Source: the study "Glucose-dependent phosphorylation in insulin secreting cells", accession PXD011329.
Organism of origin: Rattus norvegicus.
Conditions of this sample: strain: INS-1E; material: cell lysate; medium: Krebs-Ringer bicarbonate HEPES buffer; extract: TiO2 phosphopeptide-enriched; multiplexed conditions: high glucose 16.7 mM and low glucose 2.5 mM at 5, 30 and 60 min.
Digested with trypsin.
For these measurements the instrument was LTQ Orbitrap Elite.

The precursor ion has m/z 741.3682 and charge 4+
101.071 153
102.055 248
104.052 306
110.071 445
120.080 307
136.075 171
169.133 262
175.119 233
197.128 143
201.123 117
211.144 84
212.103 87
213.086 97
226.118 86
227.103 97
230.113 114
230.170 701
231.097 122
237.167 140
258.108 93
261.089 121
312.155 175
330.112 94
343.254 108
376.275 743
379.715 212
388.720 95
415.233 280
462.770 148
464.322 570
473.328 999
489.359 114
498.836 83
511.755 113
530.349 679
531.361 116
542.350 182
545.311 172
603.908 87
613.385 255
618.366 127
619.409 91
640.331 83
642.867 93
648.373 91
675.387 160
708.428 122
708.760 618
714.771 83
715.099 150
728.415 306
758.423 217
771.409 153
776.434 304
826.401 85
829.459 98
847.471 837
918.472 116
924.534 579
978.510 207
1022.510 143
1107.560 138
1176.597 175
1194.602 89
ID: [TMT6plex]-ISTSGTAMESLSSTETQPVDAS[Phospho]PK[TMT6plex]
Estimated probability: 99%
Mods: a TMT 6/10/11-plex tag on the N-terminus, phosphorylation on S22 and a TMT 6/10/11-plex tag on K24; Theoretical neutral mass: 2961.4296 Da; Precursor mass error: +4.8 ppm; Explained intensity: 60%; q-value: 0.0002; Organism: Rattus norvegicus; Order not fixed by the main ion series: S2-S4, S10-Q17, P18-A21
Fragment assignments: 376.275 [y1], 473.328 [y2], 237.167 [y2++], 640.331 [y3], 1022.510 [y7], 511.755 [y7++], 343.254 [b1], 618.366 [b4], 675.387 [b5], 776.434 [b6], 847.471 [b7], 978.510 [b8], 1107.560 [b9], 542.350 [y3-H3PO4], 312.155 [y3-NH3++], 613.385 [y4-H3PO4], 728.415 [y5-H3PO4], 924.534 [y7-H3PO4], 462.770 [y7-H3PO4++], 758.423 [b6-H2O], 829.459 [b7-H2O], 169.133 [int. PV-CO], 197.128 [int. PV], 201.123 [int. SL], 212.103 [int. TQ-H2O], 213.086 [int. TE-H2O], 226.118 [int. QP], 230.113 [int. TQ], 231.097 [int. TE], 261.089 [int. ME], 101.071 [immonium Q], 102.055 [immonium E], 104.052 [immonium M], 230.170 [tag ion]